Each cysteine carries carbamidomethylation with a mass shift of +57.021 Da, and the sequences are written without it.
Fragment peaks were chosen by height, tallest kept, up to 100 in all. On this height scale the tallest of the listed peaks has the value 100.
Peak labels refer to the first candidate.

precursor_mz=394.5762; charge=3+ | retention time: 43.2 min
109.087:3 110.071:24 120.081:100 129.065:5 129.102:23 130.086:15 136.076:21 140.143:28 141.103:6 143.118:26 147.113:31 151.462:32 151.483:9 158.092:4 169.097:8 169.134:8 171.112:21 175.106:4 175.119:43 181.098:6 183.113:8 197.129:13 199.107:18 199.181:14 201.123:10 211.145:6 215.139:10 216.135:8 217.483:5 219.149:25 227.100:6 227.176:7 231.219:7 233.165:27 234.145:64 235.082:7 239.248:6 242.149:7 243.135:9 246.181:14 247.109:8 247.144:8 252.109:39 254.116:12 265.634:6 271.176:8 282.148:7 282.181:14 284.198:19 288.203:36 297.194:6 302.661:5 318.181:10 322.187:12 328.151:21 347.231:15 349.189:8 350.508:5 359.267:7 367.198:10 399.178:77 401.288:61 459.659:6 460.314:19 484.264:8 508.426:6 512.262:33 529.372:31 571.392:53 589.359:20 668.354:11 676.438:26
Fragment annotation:
Imm-H 110.071
Imm-F 120.081
y(1)-NH3 158.092
y(1) 175.119
b(2)-NH3 235.082
b(2) 252.109
y(2)-NH3 271.176
int GLL 284.198
y(2) 288.203
b(3) 399.178
y(3) 401.288
a(4) 484.264
b(4) 512.262
y(5) 571.392
b(6) 668.354
Proposed peptides:
1) NHFLVGLLLR, probability 0.99
Modifications: none | Chemical formula: C56H92N16O12 | Theoretical neutral mass: 1180.7081 Da | Error: -1.1 ppm | Cleavages seen: 8 of 9 | Protein match: Dedicator of cytokinesis protein 9 (DOCK9, Q9BZ29) | Residues: 1111-1120 | Species: Homo sapiens | Measured neutral mass: 1180.707 Da | Residues whose order the peaks leave open: N1-H2

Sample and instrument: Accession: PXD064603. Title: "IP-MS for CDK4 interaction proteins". organism=Homo sapiens. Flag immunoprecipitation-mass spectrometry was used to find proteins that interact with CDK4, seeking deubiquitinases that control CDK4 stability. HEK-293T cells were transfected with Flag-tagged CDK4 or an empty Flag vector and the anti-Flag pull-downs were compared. Experimental condition: strain: HEK-293T; material: cells; genotype: Flag-CDK4 overexpression; treatment: anti-Flag immunoprecipitation; time: 48 h after transfection; extract: Flag M2-agarose pull-down, SDS-PAGE. Peptides were produced with trypsin as the protease. Measured on Orbitrap Fusion Lumos (HCD).